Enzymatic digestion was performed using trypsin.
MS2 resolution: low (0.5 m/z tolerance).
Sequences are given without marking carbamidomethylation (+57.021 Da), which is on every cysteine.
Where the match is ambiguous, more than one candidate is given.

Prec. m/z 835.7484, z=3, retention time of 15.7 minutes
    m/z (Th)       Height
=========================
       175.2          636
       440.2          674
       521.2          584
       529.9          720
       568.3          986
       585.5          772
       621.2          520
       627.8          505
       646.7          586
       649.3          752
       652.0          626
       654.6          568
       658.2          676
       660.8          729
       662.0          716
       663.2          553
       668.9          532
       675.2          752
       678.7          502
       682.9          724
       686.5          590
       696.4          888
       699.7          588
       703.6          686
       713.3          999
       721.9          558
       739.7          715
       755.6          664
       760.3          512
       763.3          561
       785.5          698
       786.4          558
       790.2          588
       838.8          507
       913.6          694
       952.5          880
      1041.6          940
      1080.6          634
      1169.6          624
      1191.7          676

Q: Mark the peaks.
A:
ion	m/z
y1	175.2
y3	440.2
y4	568.3
b9 2+	585.5
b10 2+	649.3
y10 2+	668.9
y5	696.4
y16 3+	703.6
b11 2+	713.3
y17 3+	755.6
b6	785.5
b7	913.6
y7	952.5
b8	1041.6
y8	1080.6
b9	1169.6

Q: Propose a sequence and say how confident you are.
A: KLREEEQQQQQQQQQQQHR
Posterior probability: 99%

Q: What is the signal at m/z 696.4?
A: Peak m/z 696.4 -> y5: the last 5 residues (QQQHR), charge 1+.

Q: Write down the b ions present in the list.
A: b6, b7, b8, b9, b10 and b11.

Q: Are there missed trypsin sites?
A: No cut occurred after K1 and R3, so the count is 2.

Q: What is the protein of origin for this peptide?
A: Inner nuclear membrane protein Man1 (Lemd3, Q9WU40), residues 46 to 64.